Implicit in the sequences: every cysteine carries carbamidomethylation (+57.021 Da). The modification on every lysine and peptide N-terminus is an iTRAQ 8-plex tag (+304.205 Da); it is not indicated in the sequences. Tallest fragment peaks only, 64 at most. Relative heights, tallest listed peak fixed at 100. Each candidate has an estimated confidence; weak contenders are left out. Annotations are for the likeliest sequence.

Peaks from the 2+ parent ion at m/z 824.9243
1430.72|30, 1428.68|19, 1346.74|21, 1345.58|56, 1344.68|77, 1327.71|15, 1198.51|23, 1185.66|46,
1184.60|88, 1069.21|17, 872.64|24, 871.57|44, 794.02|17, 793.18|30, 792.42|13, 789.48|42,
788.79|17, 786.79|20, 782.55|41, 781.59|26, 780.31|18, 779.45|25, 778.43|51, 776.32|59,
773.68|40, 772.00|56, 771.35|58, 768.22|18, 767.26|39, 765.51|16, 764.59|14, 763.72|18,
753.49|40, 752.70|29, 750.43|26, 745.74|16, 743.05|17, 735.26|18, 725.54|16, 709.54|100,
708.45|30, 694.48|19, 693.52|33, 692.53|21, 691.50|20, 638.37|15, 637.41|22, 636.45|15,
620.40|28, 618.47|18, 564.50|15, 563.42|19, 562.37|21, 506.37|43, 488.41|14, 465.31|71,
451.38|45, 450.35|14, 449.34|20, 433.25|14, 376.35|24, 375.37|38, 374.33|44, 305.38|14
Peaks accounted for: 451.38 y1; 465.31 b1; 562.37 b2; 691.50 y3-NH3; 708.45 y3; 750.43 a4; 778.43 b4; 779.45 b4 13C; 871.57 y4; 872.64 y4 13C; 1184.60 y7; 1185.66 y7 13C; 1198.51 b7
Best match: CPTDYQEK, probability 99%
PTMs: only the fixed ones; Backbone bonds with an ion: 5 of 7; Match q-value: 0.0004; Neutral mass: 1647.834 Da; Residues whose order the peaks leave open: T3-D4, Q6-E7

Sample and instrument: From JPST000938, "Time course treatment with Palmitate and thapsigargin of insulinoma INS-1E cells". The sample derives from Rattus rattus. Recorded for this sample: material: INS-1E insulinoma cells; strain: INS-1E. The peptides result from digestion with trypsin. Data were collected with CID fragmentation on LTQ Orbitrap Velos. Fragment masses are of low resolution, good to about 0.5 m/z.